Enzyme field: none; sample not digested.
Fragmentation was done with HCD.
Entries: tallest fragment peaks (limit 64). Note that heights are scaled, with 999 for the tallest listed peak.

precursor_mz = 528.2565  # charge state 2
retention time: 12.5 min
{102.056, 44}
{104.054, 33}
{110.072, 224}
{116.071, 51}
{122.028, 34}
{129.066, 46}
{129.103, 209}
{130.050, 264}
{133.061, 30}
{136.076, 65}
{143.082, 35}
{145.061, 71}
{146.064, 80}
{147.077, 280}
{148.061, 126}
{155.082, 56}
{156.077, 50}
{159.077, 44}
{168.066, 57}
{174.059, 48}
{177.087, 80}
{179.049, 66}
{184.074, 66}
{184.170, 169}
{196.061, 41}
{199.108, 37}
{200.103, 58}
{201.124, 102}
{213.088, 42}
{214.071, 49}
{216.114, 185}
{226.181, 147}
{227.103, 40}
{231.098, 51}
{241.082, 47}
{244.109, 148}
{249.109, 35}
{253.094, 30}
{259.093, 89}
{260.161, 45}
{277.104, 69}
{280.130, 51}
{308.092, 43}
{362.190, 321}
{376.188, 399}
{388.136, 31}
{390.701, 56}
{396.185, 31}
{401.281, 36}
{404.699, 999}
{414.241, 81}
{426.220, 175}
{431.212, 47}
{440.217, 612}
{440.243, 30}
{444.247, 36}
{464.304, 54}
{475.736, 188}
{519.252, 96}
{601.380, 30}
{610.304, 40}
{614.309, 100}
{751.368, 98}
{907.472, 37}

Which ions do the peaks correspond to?
177.087: y2+ +AS
174.059: b1+ +[Acetyl]-M
614.309: b5+
751.368: b6+ +H
376.188: b6++
404.699: b7++ +G
440.217: b8++ +A
475.736: b9++ +A
159.077: y2-H2O+
426.220: b3-NH3+
396.185: b7-NH3++
431.212: b8-H2O++
146.064: a1+
519.252: precursor-H2O++
129.066: internal GA
143.082: internal AA
200.103: internal GAA
104.054: imm M
110.072: imm H

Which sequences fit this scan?
1) [Acetyl]-MIRNGHGAAS, 0.99

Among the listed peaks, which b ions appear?
b1, b5, b6, b7, b8 and b9.

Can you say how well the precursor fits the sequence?
From the calculated m/z, 528.2562, an error of +0.6 ppm follows.

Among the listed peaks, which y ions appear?
y2.